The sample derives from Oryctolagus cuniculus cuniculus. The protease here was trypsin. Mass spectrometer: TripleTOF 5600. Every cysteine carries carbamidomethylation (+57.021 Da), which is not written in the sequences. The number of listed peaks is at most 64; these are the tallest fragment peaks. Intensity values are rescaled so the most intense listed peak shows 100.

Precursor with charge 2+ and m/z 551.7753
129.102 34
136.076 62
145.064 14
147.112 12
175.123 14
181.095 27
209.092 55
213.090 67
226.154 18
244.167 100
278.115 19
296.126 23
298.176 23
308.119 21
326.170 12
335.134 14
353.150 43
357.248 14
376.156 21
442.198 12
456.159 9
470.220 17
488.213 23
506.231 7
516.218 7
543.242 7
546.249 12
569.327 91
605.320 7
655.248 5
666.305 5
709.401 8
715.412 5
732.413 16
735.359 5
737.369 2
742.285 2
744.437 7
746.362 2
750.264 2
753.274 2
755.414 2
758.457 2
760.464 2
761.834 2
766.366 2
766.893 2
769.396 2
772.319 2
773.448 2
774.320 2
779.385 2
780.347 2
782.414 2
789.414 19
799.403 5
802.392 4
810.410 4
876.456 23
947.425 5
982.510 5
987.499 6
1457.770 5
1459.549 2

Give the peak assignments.
147.112 [y1], 244.167 [y2], 357.248 [y3], 569.327 [y5], 789.414 [y7], 876.456 [y8], 129.102 [y1-H2O], 226.154 [y2-H2O], 209.092 [b2-H2O], 296.126 [b3-H2O], 353.150 [b4-H2O], 516.218 [b5-H2O], 326.170 [internal PDI], 136.076 [immonium Y]

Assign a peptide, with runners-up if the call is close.
EPSGYPDIPK
Conf.: high, 99%

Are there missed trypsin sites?
It has none.

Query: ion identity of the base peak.
Assignment for m/z 244.167: y2, i.e. the last 2 residues (PK), charge 1+.